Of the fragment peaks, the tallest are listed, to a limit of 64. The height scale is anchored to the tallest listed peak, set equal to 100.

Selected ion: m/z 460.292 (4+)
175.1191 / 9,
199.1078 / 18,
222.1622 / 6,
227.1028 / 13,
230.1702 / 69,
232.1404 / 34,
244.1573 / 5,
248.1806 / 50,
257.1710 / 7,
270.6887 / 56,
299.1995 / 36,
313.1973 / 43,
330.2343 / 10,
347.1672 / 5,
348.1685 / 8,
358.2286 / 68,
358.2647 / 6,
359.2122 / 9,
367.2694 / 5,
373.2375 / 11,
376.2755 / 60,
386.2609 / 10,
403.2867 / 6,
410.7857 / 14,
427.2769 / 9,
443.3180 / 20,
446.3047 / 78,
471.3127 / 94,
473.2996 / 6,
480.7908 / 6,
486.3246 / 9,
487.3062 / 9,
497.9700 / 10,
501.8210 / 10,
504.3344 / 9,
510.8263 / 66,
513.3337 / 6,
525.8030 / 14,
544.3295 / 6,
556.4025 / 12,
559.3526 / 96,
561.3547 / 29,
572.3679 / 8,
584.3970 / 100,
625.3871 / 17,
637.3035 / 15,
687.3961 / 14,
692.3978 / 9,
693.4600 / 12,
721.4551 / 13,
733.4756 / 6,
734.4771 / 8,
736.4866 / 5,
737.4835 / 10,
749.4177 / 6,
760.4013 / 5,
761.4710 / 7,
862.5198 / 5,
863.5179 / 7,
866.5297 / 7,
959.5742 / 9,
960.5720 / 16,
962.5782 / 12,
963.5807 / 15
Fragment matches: [(199.1078, "int(PE-CO)"), (227.1028, "int(PE)"), (230.1702, "intact tag"), (330.2343, "a(1)"), (358.2286, "b(1)"), (358.2647, "y(1)-H2O"), (367.2694, "y(2)++"), (373.2375, "y(6)+++"), (376.2755, "y(1)"), (410.7857, "y(3)++"), (443.3180, "a(2)"), (446.3047, "y(4)++"), (471.3127, "b(2)"), (501.8210, "y(5)-H2O++"), (510.8263, "y(5)++"), (556.4025, "a(3)"), (559.3526, "y(6)++"), (584.3970, "b(3)"), (693.4600, "a(4)"), (721.4551, "b(4)")]
Hits:
- [TMT6plex]-QILHPEASK[TMT6plex]K[TMT6plex] - 99%
Calculated mass: 1837.1394 Da; Matched intensity: 57%; Cleavages seen: 9 of 9; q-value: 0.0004; From protein: Epithelial splicing regulatory protein 1 (ESRP1, Q6NXG1); Order not fixed by the main ion series: none

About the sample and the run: Sample: Homo sapiens. Conditions of this sample: material: lung tissue; clinical group: never-smoker lung adenocarcinoma without EGFR or ALK alteration; extract: tryptic peptides, high-pH reversed-phase fraction, global proteome; fraction: 17. Proteins were proteolysed with trypsin. Acquired on Q Exactive with HCD.